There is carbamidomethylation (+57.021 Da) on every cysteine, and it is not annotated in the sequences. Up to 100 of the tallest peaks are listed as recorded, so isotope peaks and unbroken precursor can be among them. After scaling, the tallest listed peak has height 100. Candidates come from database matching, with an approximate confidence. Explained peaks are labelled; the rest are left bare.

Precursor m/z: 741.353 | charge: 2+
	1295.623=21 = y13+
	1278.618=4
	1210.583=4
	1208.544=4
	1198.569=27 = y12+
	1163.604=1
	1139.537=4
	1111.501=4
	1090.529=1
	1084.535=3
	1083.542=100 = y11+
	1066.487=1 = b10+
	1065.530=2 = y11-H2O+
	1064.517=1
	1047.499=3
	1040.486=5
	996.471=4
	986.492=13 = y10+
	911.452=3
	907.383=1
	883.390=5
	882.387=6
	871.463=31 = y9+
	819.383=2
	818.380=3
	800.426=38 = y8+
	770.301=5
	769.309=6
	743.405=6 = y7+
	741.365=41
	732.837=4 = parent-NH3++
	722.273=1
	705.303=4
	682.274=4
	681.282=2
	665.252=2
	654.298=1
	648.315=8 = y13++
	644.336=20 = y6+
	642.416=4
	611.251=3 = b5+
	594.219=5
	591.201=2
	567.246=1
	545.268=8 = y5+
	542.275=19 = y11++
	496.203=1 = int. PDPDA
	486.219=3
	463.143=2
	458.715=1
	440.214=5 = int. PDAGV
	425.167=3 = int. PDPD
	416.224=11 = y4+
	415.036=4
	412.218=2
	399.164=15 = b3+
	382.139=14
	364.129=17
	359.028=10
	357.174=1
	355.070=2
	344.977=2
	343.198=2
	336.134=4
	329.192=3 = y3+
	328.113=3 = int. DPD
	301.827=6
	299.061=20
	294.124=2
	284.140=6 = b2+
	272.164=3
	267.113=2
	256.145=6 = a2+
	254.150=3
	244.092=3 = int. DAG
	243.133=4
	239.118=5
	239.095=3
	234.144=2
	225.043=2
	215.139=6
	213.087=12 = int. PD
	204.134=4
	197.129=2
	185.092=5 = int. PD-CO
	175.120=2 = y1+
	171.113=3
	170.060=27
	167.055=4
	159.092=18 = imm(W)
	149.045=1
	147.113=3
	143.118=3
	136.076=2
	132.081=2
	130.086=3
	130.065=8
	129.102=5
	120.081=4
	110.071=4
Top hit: WPDPDAGVVESGPR
Assignment confidence: confident, 99%
Lower-ranked matches: none found
Molecular formula: C65H96N18O22; Monoisotopic mass: 1480.6947 Da; Explained intensity: 54%; Backbone bonds with an ion: 12 of 13; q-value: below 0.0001; Measured neutral mass: 1480.691 Da

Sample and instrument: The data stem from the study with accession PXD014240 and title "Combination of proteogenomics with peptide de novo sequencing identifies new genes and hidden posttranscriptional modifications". The sample was obtained from Sordaria macrospora. Sample conditions: strain: R19027 (wild type); genotype: wild type; genome: PRJNA391581; material: mycelium; time: 7 days; medium: BMM liquid medium; method: trypsin digestion, pH 8. Digestion enzyme: trypsin.